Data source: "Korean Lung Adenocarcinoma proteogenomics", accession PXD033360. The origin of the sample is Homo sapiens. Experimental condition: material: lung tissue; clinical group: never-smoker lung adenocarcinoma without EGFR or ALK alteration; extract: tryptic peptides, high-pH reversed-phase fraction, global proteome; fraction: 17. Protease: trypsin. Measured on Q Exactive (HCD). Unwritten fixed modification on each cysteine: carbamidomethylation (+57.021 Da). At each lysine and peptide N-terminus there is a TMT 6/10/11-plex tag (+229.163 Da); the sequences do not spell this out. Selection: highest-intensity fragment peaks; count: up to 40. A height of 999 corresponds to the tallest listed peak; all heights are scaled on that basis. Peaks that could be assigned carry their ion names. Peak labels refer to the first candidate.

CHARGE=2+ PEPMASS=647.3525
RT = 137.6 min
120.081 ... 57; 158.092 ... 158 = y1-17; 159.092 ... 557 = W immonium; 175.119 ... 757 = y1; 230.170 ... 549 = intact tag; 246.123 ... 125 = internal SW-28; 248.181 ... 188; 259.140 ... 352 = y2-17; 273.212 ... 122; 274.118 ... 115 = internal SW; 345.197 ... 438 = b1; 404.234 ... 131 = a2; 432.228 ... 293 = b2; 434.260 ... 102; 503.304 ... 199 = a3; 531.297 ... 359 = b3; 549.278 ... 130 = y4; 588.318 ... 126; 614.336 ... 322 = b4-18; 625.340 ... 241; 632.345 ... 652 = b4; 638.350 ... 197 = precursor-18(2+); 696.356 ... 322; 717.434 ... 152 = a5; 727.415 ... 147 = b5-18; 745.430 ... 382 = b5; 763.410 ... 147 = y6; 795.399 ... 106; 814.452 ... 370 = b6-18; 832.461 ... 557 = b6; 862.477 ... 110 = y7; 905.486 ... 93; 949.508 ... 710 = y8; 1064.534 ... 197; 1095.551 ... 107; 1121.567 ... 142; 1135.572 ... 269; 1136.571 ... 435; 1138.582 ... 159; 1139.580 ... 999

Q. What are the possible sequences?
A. DSVTISWTR (confident)